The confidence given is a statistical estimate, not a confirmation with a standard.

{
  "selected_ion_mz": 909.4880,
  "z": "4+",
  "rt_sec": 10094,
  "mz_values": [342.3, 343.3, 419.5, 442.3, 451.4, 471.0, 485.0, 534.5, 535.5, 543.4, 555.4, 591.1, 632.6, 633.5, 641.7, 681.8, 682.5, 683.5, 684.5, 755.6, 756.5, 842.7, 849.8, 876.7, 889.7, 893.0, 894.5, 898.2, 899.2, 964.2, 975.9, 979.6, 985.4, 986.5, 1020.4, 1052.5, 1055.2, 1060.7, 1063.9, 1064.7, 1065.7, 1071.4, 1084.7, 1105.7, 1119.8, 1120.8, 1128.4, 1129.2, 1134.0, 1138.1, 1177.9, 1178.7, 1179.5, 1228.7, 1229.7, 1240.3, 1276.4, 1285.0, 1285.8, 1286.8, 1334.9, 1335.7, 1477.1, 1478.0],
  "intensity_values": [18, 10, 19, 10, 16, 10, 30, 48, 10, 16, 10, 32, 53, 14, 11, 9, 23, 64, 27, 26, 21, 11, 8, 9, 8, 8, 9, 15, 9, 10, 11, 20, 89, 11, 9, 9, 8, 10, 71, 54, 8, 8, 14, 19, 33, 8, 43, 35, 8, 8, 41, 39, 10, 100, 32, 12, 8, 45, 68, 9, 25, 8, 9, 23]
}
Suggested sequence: (tmtpro)-HLQPGMVLTVEPGIYFIDHLLDEALADPAR - 90%
Modified residues: a TMTpro tag on the N-terminus | Monoisotopic mass: 3633.9190 Da | Bonds covered: 11 of 29 | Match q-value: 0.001 | Protein match: Xaa-Pro dipeptidase (PEPD, P12955) | Protein positions: 402-431
Identified fragments: 842.7 y8+ | 1063.9 y19++ | 1128.4 y20++ | 1177.9 y21++ | 1285.0 y23++ | 1477.1 y27++ | 442.3 b1+ | 555.4 b2+ | 683.5 b3+ | 342.3 b3++ | 419.5 b5++ | 485.0 b6++ | 534.5 b7++ | 591.1 b8++ | 641.7 b9++ | 755.6 b11++ | 1052.5 y10-H2O+ | 684.5 b3+ isotope

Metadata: Species of origin: Homo sapiens. For digestion, trypsin was used. Spectra from Orbitrap Fusion Lumos, fragmentation method CID. Fragment masses are of low resolution, good to about 0.5 m/z.